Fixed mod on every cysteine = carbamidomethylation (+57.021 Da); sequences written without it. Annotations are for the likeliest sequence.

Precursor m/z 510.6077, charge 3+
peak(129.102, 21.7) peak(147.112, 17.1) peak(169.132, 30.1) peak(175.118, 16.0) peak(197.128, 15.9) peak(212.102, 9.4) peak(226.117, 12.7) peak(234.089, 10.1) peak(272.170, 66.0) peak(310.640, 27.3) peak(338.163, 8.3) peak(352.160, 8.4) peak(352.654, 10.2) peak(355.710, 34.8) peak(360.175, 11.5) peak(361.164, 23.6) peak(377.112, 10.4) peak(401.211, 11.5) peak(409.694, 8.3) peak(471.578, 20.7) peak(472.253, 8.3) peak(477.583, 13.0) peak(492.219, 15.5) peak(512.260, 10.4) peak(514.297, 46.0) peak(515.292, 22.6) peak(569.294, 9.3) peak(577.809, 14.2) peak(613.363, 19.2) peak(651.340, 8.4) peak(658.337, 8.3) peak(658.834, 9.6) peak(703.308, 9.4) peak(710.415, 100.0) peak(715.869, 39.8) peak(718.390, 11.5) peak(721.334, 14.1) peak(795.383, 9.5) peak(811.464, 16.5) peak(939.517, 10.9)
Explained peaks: 175.12 y1, 272.17 y2, 401.21 y3, 514.30 y4, 613.36 y5, 710.42 y6, 355.71 y6++, 811.46 y7, 939.52 y8, 715.87 y12++, 477.58 y12+++, 197.13 b2, 360.18 b6++, 658.34 y11-H2O++, 658.83 y11-NH3++, 169.13 a2, 226.12 int(PQ), 492.22 int(PQEH)
Interpretation: VPQEHQTPVLEPR
Assignment confidence: firm
Mods: none
Share of listed intensity explained: 62%
Cleavages seen: 10 of 12
Precursor neutral mass: 1528.801 Da
Order taken from the database: Q3-H5

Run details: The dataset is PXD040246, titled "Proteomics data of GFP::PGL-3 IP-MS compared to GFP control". The analysed material came from Caenorhabditis elegans. Sample conditions: material: embryos; treatment: heat stress (26 °C); extract: GFP-Trap immunoprecipitation. Protease: trypsin. The peptide ions were fragmented by HCD; the mass spectrometer was Orbitrap Exploris 480.